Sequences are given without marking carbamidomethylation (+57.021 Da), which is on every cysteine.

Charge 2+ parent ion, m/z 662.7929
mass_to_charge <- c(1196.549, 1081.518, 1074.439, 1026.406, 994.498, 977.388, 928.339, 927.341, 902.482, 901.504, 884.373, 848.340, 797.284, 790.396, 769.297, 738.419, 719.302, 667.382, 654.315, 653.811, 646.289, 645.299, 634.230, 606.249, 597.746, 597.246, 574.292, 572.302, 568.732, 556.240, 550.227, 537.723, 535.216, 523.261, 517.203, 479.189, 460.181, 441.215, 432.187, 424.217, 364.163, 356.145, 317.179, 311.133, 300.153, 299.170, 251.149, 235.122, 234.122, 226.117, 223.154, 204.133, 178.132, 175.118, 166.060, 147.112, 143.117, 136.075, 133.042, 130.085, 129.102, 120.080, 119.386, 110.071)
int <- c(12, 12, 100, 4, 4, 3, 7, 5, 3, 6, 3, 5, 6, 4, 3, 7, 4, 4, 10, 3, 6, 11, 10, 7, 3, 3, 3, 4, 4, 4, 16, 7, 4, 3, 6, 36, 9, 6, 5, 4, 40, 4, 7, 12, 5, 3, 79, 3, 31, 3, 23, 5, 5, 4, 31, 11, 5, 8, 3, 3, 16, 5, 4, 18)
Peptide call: AVQVDDDQFCK
P(correct): 90%
Modifications: only the fixed ones | Monoisotopic mass: 1323.5765 Da | Mass error: -4.0 ppm | Matched intensity: 9% | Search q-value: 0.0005 | Protein's organism: Homo sapiens
Peak labels: 120.080 immonium F | 129.102 y1-H2O | 130.085 y1-NH3 | 133.042 immonium C(cam) | 143.117 a2 | 147.112 y1 | 299.170 b3 | 568.732 y9-H2O++ | 927.341 y7 | 1026.406 y8

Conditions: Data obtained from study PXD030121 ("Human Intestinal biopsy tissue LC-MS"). The sample material stems from Homo sapiens. enzyme=trypsin. Note that the data were acquired on Orbitrap Exploris 480 with HCD fragmentation.